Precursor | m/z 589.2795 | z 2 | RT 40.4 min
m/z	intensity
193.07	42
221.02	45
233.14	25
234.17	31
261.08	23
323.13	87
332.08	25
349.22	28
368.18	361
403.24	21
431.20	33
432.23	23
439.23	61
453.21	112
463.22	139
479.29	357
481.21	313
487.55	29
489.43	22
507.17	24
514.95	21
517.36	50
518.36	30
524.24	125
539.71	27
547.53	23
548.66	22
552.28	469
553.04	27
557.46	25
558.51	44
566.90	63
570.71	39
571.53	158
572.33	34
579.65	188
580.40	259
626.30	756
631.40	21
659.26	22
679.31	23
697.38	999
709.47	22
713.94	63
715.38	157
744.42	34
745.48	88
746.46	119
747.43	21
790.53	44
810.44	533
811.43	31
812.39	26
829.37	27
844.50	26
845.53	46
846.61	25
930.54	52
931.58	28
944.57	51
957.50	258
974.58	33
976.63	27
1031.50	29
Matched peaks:
  697.38 y6
  626.30 y5
  810.44 y7
  552.28 b5
  368.18 b3
  479.29 y8++
  481.21 b4
  580.40 parent-H2O++
  957.50 y8
  715.38 b6
  463.22 y4 or b4-H2O
  524.24 a5
  453.21 a4
  944.57 b8
  221.02 b2
  193.07 a2
  234.17 y2
  1031.50 b9
  349.22 y3
  829.37 b7
  679.31 y6-H2O
Hits: {"GYFIAYNDSK": "very strong"}
Precursor mass error: -0.6 ppm | Bonds covered: 8 of 9 | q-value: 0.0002 | Neutral mass: 1176.544 Da | Stretches of unproven order: G1-Y2

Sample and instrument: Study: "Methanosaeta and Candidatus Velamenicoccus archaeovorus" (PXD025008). The sample: run type: fraction series; organism: Methanosaeta and Candidatus Velamenicoccus archaeovorus (enrichment culture); material: cells; medium: methanogenic medium with limonene as carbon source; extract: 10 000 S pellet (10kS cells); fraction: gel slice 02. The proteins were cleaved with trypsin. Acquired on LTQ Orbitrap Velos with CID. The fragment scans are low resolution (about ±0.5 m/z).